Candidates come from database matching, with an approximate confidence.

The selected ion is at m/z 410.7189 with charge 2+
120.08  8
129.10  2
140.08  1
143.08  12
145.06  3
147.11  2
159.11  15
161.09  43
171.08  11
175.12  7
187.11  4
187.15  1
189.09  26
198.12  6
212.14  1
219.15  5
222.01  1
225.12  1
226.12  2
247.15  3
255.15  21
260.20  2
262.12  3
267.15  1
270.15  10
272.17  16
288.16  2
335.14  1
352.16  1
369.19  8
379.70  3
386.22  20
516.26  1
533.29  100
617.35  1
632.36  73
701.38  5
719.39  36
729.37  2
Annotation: 175.12: y1+; 272.17: y2+; 386.22: y3+; 533.29: y4+; 267.15: y4++; 632.36: y5+; 719.39: y6+; 189.09: b2+; 288.16: b3+; 255.15: y2-NH3+; 369.19: y3-NH3+; 516.26: y4-NH3+; 701.38: y6-H2O+; 171.08: b2-H2O+; 270.15: b3-H2O+; 161.09: a2+; 159.11: internal-SV-CO; 187.11: internal-SV; 219.15: internal-VF-CO; 247.15: internal-VF; 262.12: internal-FN; 120.08: imm(F)
Rank 1: TSVFNPR
Posterior probability: 0.99
Modifications: none
Formula: C36H57N11O11
Calculated monoisotopic mass: 819.4239 Da
Intensity explained: 91%
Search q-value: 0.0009
Precursor neutral mass: 819.423 Da
Residues the ladder does not order: none

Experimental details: Digestion: trypsin. Fragmentation: HCD; instrument: Orbitrap Exploris 480.